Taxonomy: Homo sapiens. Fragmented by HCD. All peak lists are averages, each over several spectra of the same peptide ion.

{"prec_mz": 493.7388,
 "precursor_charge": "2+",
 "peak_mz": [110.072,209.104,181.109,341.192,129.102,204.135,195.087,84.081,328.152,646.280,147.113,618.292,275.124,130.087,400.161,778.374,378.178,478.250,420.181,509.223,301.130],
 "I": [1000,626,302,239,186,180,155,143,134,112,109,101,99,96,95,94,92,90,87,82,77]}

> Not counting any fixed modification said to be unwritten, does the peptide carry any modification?
The answer is no.

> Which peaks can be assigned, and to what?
[(84.081, "imm(K-NH3)"), (110.072, "imm(H)"), (129.102, "y1-H2O"), (130.087, "y1-NH3"), (147.113, "y1"), (181.109, "a2"), (195.087, "internal HG"), (204.135, "y2"), (209.104, "b2"), (275.124, "internal HH"), (301.130, "internal HY"), (328.152, "b3-H2O"), (341.192, "y3"), (478.250, "y4"), (509.223, "b4"), (618.292, "a5"), (646.280, "b5"), (778.374, "y6")]

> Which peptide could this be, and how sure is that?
{"HAHYHHGK": "99%"}

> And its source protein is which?
Filaggrin-2 (FLG2, Q5D862), residues 1478 to 1485.

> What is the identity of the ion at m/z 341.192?
The ion y3 accounts for m/z 341.192: the last 3 residues (HGK), charge 1+.

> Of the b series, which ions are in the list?
b2, b4 and b5.